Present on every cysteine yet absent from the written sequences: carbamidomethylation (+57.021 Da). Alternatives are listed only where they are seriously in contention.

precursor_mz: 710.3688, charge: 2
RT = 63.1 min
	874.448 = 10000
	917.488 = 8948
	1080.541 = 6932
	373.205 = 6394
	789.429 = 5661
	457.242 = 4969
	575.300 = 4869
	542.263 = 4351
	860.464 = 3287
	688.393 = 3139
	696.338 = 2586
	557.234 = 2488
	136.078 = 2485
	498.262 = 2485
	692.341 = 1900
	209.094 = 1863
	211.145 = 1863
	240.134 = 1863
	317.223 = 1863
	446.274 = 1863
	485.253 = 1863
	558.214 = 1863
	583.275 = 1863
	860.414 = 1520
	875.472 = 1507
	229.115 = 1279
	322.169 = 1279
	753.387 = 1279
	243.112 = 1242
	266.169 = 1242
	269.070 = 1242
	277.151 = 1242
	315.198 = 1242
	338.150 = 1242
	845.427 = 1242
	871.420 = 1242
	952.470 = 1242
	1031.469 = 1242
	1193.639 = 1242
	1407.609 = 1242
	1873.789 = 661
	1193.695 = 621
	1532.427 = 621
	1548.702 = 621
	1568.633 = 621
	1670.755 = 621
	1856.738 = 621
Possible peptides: {"EPIYGATLEELGK": "99%"}
Elemental formula: C64H102N14O22 | Explained intensity: 43% | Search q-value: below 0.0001 | Measured neutral mass: 1418.723 Da | Order not fixed by the main ion series: E1-P2, L11-K13
Peak labels:
136.078,imm. Y
209.094,b2-18
277.151,internal IY
317.223,y3
322.169,b3-18
542.263,b5-18
575.300,y5
688.393,y6
789.429,y7
845.427,b8
860.464,y8
917.488,y9
1080.541,y10
1193.639,y11

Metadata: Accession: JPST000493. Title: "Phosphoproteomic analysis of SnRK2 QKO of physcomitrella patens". The sample: organism: Physcomitrella patens. Proteins were digested with trypsin. The instrument in this experiment was TripleTOF 5600.